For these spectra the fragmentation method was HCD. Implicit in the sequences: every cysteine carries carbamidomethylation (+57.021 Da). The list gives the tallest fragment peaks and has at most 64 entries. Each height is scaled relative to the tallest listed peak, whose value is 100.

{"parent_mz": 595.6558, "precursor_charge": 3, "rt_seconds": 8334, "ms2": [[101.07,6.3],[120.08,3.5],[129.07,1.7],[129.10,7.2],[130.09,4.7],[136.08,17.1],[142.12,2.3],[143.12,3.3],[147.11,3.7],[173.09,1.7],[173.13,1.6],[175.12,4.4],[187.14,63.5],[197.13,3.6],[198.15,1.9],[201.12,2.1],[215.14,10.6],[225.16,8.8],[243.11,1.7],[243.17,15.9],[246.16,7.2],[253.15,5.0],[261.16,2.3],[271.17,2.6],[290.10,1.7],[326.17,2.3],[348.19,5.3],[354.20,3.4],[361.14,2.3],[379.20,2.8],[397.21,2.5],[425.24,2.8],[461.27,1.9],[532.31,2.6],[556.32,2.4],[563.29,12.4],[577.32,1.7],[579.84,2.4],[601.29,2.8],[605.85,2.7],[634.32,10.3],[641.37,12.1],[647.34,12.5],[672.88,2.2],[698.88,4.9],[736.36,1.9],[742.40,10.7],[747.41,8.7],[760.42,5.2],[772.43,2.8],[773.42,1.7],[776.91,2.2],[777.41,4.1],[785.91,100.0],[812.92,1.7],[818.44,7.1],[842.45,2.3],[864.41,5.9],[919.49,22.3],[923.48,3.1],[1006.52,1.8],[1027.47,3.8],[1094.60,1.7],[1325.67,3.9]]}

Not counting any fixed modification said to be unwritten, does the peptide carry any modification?
Nope.

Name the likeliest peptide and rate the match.
TISSDAVLQRLPEEAR
Assignment confidence: 0.99

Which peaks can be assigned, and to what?
ion	m/z
y1	175.12
y2	246.16
y5	601.29
y9^2	556.32
y10^2	605.85
y12^2	698.88
y13^2	742.40
y14^2	785.91
y15^2	842.45
b2	215.14
b12^2	641.37
y9-NH3	1094.60
y14-H2O^2	776.91
y14-NH3^2	777.41
b2-H2O	197.13
a2	187.14
internal IS-CO	173.13
internal IS	201.12
internal SSD	290.10
internal SSDA	361.14
imm. Q	101.07

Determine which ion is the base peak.
What appears at m/z 785.91 is y14^2, namely the last 14 residues (SSDAVLQRLPEEAR), charge 2+.